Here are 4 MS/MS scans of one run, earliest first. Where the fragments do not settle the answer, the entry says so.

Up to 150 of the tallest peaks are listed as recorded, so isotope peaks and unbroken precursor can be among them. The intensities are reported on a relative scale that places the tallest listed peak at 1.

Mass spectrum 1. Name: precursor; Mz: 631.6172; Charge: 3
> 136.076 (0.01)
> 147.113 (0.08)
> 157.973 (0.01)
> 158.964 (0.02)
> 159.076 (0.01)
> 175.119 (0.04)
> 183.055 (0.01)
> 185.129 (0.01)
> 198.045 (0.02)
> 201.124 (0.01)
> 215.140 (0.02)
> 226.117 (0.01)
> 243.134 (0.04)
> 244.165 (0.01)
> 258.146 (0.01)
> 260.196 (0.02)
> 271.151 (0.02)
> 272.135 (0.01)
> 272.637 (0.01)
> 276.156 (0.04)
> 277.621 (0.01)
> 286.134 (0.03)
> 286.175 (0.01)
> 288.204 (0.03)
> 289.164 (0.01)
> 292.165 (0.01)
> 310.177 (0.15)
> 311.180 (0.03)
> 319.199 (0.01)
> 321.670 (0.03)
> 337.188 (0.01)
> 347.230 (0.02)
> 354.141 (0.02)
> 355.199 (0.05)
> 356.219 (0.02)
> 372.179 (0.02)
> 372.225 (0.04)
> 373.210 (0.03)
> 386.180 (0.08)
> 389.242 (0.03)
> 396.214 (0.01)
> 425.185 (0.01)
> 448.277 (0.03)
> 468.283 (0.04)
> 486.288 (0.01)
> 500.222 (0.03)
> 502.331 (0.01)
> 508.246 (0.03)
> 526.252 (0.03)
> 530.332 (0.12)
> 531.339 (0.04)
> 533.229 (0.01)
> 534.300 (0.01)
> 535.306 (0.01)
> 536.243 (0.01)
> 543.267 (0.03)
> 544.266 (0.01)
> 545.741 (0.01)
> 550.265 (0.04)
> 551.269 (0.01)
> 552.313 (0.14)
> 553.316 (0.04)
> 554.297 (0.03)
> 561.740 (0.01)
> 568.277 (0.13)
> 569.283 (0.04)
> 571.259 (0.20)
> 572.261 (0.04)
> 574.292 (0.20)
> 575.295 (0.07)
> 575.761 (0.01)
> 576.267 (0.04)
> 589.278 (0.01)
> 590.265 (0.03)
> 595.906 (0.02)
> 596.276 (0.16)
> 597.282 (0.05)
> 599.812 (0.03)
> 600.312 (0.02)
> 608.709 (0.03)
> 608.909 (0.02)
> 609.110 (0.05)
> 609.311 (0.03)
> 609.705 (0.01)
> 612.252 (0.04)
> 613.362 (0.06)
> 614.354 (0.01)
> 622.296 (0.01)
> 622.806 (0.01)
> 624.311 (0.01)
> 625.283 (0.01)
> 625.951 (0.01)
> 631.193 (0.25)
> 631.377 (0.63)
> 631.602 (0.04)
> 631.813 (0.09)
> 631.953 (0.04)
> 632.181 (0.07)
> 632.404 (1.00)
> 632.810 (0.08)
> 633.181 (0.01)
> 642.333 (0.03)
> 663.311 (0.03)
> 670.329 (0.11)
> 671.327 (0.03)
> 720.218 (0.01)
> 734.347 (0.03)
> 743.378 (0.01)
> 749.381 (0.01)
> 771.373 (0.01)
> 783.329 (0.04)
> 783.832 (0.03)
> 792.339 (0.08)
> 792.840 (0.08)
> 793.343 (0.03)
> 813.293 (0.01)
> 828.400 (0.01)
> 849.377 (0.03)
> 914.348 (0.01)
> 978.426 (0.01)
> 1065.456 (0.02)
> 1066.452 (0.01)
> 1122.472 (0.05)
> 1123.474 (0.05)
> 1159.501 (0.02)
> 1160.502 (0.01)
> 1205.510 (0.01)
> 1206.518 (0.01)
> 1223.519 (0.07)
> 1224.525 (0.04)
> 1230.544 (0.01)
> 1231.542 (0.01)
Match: NRN[Deamidated]NAVTGSEDAHTDYK [70%]; N[Deamidated]RNNAVTGSEDAHTDYK [20%]; NRNN[Deamidated]AVTGSEDAHTDYK [5%]
The doubt is over which residue is modified.
Peaks accounted for, assuming the first: 147.113 -> y1 +K, 310.177 -> y2 +Y, 526.252 -> y4 +TD, 663.311 -> y5 +H, 734.347 -> y6 +A, 849.377 -> y7 +D, 978.426 -> y8 +E, 1065.456 -> y9 +S, 533.229 -> y9++, 1122.472 -> y10 +G, 561.740 -> y10++, 1223.519 -> y11 +T, 271.151 -> b2 +NR, 386.180 -> b3 +N[Deamidated], 500.222 -> b4 +N, 571.259 -> b5 +A, 286.134 -> b5++, 670.329 -> b6 +V, 771.373 -> b7 +T, 828.400 -> b8 +G, 1159.501 -> b11 +SED, 1230.544 -> b12 +A, 792.339 -> b15++ +HTD, 292.165 -> y2-H2O, 508.246 -> y4-H2O, 1205.510 -> y11-H2O, 277.621 -> b5-NH3++, 783.329 -> b15-H2O++, 543.267 -> a5, 642.333 -> a6, 743.378 -> a7, 258.146 -> int(VTG), 354.141 -> int(HTD), 136.076 -> Y immonium, 311.180 -> y2 iso1, 544.266 -> a5 iso1, 572.261 -> b5 iso1, 671.327 -> b6 iso1, 783.832 -> b15-H2O++ iso1, 792.840 -> b15++ iso1, 793.343 -> b15++ iso2, 1066.452 -> y9 iso1, 1123.474 -> y10 iso1, 1160.502 -> b11 iso1, 1206.518 -> y11-H2O iso1, 1224.525 -> y11 iso1, 1231.542 -> b12 iso1

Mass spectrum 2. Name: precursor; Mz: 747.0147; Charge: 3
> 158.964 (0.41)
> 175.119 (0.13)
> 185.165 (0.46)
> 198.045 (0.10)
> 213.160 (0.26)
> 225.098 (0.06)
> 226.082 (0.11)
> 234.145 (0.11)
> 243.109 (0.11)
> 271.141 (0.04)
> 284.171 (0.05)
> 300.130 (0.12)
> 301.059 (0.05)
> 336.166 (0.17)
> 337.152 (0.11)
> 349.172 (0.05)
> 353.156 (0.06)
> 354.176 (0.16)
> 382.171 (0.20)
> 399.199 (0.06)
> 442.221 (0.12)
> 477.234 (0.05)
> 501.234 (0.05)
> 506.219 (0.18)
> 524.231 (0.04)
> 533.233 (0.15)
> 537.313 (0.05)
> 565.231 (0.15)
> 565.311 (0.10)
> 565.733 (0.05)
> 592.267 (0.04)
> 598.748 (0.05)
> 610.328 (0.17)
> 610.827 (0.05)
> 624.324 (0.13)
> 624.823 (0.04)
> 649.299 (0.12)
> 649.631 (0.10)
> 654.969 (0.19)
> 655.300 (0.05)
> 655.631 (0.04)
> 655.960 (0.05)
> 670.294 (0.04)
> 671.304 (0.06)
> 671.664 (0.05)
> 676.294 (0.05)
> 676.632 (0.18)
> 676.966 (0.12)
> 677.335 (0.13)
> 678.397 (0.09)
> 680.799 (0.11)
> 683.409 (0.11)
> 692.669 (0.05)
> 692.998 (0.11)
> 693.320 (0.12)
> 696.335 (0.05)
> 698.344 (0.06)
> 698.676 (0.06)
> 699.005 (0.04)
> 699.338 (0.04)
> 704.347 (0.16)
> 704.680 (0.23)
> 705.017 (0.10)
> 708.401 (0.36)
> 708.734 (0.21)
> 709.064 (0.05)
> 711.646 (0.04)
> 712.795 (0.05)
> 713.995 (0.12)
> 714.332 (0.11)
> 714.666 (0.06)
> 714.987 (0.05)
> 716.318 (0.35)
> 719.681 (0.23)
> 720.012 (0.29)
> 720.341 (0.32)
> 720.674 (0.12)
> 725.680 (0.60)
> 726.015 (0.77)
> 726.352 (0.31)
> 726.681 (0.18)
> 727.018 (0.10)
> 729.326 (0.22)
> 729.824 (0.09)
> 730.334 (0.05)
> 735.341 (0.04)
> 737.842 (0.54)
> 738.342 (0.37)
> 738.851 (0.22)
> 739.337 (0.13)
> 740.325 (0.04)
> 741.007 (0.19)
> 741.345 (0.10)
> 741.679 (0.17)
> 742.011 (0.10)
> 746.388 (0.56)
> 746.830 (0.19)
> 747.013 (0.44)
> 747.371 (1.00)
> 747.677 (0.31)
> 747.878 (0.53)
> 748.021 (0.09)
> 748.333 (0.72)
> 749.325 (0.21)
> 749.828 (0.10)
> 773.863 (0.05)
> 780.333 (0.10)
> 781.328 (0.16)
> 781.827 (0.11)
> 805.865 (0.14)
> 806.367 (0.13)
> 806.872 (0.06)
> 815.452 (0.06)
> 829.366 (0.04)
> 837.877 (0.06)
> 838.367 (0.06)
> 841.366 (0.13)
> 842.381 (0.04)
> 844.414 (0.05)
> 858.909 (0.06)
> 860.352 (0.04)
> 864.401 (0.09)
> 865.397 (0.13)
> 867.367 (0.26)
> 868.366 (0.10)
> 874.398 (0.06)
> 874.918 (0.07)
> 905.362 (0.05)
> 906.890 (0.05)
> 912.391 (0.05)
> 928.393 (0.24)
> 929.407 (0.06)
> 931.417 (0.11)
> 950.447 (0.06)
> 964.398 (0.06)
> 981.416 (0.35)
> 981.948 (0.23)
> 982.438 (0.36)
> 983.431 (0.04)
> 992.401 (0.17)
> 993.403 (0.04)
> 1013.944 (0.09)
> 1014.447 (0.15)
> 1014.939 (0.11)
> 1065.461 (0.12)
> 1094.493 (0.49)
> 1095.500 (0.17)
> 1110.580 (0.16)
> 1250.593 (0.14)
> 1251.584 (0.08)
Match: VLTNHIHTGHHSSM[Oxidation]FW[Dioxidation]MR [55%]; VLTNHIHTGHHSSM[Oxidation]FWM[Dioxidation]R [30%]
The doubt is over which residue is modified.
Peaks accounted for, assuming the first: 175.119 -> y1 +R, 524.231 -> y3 +W[Dioxidation]M, 671.304 -> y4 +F, 905.362 -> y6 +SM[Oxidation], 992.401 -> y7 +S, 565.231 -> y8++ +H, 712.795 -> y11++ +TGH, 781.328 -> y12++ +H, 837.877 -> y13++ +I, 1013.944 -> y16++ +TNH, 676.294 -> y16+++, 713.995 -> y17+++ +L, 213.160 -> b2 +VL, 565.311 -> b5 +TNH, 678.397 -> b6 +I, 815.452 -> b7 +H, 1110.580 -> b10 +TGH, 624.324 -> b11++ +H, 506.219 -> y3-H2O, 841.366 -> y6-CH4SO, 928.393 -> y7-CH4SO, 1065.461 -> y8-CH4SO, 533.233 -> y8-CH4SO++, 680.799 -> y11-CH4SO++, 749.325 -> y12-CH4SO++, 805.865 -> y13-CH4SO++, 829.366 -> y13-NH3++, 981.948 -> y16-CH4SO++, 185.165 -> a2, 537.313 -> a5, 725.680 -> precursor-CH4SO+++, 741.007 -> precursor-H2O+++, 747.013 -> precursor+++, 565.733 -> y8++ iso1, 624.823 -> b11++ iso1, 714.332 -> y17+++ iso1, 714.666 -> y17+++ iso2, 726.015 -> precursor-CH4SO+++ iso1, 726.352 -> precursor-CH4SO+++ iso2, 726.681 -> precursor-CH4SO+++ iso3, 741.345 -> precursor-H2O+++ iso1, 741.679 -> precursor-H2O+++ iso2, 742.011 -> precursor-H2O+++ iso3, 749.828 -> y12-CH4SO++ iso1, 781.827 -> y12++ iso1, 806.367 -> y13-CH4SO++ iso1, 806.872 -> y13-CH4SO++ iso2, 993.403 -> y7 iso1, 1014.447 -> y16++ iso1

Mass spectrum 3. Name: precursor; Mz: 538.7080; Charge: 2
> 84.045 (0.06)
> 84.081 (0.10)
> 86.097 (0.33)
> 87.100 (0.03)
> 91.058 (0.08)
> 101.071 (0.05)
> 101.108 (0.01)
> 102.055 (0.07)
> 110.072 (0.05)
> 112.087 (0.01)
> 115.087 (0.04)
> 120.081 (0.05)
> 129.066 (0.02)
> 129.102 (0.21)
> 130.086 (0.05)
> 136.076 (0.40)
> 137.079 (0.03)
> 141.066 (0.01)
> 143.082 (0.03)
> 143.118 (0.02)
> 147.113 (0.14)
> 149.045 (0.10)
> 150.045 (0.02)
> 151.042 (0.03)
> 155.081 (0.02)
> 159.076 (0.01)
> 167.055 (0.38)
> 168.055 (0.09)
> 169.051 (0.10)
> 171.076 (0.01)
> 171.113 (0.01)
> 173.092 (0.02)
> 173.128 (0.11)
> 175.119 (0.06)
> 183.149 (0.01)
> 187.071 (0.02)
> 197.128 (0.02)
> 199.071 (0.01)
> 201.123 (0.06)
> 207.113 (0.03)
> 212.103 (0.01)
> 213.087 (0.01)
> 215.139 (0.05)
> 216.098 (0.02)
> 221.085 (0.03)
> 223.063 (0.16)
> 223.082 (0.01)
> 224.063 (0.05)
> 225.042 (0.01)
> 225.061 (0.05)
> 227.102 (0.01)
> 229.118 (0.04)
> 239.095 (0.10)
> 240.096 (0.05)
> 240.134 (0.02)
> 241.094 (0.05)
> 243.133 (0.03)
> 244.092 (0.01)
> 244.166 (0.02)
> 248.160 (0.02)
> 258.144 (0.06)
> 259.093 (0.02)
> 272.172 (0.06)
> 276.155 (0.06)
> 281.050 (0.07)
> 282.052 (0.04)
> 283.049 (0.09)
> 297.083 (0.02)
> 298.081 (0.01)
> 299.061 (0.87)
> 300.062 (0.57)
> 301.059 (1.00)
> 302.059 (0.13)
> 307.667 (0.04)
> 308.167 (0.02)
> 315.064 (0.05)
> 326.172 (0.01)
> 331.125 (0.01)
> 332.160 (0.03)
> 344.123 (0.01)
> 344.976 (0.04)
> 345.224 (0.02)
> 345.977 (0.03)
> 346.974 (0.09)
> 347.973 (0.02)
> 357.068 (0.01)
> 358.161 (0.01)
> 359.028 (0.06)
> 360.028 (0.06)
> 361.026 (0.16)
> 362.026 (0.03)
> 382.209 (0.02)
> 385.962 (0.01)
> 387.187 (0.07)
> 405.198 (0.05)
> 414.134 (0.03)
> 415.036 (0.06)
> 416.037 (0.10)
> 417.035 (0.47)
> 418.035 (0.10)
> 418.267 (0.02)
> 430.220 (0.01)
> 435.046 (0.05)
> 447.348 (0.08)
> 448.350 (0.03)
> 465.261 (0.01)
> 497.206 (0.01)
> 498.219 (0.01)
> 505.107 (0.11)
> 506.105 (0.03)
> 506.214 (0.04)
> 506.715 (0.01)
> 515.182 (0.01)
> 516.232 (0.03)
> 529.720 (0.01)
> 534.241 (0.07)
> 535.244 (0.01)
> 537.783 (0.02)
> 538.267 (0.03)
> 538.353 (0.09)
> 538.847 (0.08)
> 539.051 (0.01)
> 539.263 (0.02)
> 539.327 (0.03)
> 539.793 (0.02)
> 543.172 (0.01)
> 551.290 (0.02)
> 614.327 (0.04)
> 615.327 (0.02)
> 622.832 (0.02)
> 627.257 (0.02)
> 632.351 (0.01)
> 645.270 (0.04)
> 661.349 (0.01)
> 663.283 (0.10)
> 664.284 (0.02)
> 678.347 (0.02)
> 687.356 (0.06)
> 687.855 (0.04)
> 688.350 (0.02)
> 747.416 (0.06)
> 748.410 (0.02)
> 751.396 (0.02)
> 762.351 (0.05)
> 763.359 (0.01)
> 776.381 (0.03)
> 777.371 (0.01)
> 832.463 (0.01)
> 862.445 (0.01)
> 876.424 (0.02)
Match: YC[Trioxidation]VEEEEK [75%]; something unlisted [25%]
Peaks accounted for: 147.113 -> y1 +K, 276.155 -> y2 +E, 405.198 -> y3 +E, 534.241 -> y4 +E, 663.283 -> y5 +E, 762.351 -> y6 +V, 315.064 -> b2 +YC[Trioxidation], 414.134 -> b3 +V, 543.172 -> b4 +E, 129.102 -> y1-H2O, 130.086 -> y1-NH3, 258.144 -> y2-H2O, 387.187 -> y3-H2O, 516.232 -> y4-H2O, 645.270 -> y5-H2O, 515.182 -> a4, 84.045 -> E-H2O immonium, 84.081 -> K-NH3 immonium, 101.108 -> K immonium, 102.055 -> E immonium, 136.076 -> Y immonium, 137.079 -> Y immonium iso1, 535.244 -> y4 iso1, 664.284 -> y5 iso1, 763.359 -> y6 iso1

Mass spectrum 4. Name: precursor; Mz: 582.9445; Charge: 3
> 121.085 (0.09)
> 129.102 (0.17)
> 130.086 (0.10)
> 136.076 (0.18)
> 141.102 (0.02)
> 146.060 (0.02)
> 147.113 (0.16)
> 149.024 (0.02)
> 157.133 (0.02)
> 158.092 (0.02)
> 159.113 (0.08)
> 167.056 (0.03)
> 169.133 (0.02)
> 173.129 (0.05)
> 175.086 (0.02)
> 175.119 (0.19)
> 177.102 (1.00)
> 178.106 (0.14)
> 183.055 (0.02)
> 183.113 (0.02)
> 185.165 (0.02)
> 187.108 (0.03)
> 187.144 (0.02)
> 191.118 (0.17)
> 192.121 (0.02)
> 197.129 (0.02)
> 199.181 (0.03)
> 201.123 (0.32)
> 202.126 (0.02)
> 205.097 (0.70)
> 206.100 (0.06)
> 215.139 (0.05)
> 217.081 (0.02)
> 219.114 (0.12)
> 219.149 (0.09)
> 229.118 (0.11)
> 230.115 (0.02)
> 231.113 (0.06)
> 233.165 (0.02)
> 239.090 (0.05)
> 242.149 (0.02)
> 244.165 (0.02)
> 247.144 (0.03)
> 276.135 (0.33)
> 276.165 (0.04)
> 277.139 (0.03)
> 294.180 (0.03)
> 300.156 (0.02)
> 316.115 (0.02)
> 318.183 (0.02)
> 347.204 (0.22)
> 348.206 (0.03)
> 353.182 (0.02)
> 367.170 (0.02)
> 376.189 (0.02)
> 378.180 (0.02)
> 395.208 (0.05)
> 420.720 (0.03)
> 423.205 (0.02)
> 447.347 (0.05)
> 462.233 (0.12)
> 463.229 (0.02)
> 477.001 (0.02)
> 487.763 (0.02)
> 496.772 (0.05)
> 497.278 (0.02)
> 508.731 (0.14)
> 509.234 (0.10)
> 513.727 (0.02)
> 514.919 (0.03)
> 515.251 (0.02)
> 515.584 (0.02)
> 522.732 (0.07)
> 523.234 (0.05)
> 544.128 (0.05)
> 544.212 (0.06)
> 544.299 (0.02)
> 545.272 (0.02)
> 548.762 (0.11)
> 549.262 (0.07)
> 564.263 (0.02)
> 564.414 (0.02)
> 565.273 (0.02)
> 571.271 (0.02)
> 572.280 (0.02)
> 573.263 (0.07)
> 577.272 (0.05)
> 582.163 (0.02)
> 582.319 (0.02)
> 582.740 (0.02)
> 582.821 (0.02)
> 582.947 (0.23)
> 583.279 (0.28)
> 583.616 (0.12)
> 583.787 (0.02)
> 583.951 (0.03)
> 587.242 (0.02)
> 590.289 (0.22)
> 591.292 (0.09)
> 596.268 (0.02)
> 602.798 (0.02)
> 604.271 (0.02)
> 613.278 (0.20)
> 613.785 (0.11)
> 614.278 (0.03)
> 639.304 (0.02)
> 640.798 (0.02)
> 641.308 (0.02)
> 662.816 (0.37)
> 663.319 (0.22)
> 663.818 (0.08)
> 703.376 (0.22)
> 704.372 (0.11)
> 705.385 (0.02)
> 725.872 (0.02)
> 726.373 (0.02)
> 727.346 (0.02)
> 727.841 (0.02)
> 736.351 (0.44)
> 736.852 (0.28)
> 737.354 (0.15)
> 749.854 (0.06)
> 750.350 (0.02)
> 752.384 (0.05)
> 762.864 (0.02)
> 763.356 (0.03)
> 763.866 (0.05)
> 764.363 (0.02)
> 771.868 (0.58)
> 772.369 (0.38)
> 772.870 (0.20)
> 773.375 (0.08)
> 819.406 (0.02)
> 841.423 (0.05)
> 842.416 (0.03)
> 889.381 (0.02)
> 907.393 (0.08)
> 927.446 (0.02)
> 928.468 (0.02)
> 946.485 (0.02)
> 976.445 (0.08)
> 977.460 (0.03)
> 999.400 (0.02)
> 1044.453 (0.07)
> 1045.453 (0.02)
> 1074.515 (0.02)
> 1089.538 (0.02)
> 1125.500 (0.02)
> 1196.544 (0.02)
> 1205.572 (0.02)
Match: GFAFVEFSHLQDATR with a sodium ion in place of a proton (+21.982 Da) (unlocalised) [90%]
Peaks accounted for: 175.119 -> y1 +R, 276.165 -> y2 +T, 347.204 -> y3 +A, 462.233 -> y4 +D, 590.289 -> y5 +Q, 703.376 -> y6 +L, 420.720 -> y7++ +H, 613.278 -> y10++ +E[Cation:Na]FS, 662.816 -> y11++ +V, 736.351 -> y12++ +F, 771.868 -> y13++ +A, 514.919 -> y13+++, 205.097 -> b2 +GF, 276.135 -> b3 +A, 423.205 -> b4 +F, 907.393 -> b8, 1044.453 -> b9 +H, 522.732 -> b9++, 158.092 -> y1-NH3, 573.263 -> y5-NH3, 604.271 -> y10-H2O++, 727.346 -> y12-H2O++, 762.864 -> y13-H2O++, 763.356 -> y13-NH3++, 889.381 -> b8-H2O, 513.727 -> b9-H2O++, 177.102 -> a2, 395.208 -> a4, 577.272 -> precursor-NH3+++, 582.947 -> precursor+++, 191.118 -> int(FA-CO), 219.114 -> int(FA), 219.149 -> int(FV-CO), 242.149 -> int(LQ), 247.144 -> int(FV), 318.183 -> int(AFV), 178.106 -> a2 iso1, 192.121 -> int(FA-CO) iso1, 206.100 -> b2 iso1, 277.139 -> b3 iso1, 348.206 -> y3 iso1, 515.251 -> y13+++ iso1, 515.584 -> y13+++ iso2, 523.234 -> b9++ iso1, 583.279 -> precursor+++ iso1, 583.616 -> precursor+++ iso2, 583.951 -> precursor+++ iso3, 591.292 -> y5 iso1, 613.785 -> y10++ iso1, 663.319 -> y11++ iso1, 663.818 -> y11++ iso2, 736.852 -> y12++ iso1, 737.354 -> y12++ iso2, 772.369 -> y13++ iso1, 772.870 -> y13++ iso2, 773.375 -> y13++ iso3, 1045.453 -> b9 iso1

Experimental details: This one is from Homo sapiens. Digest: trypsin. The measurements used Q Exactive as the mass spectrometer and HCD for fragmentation.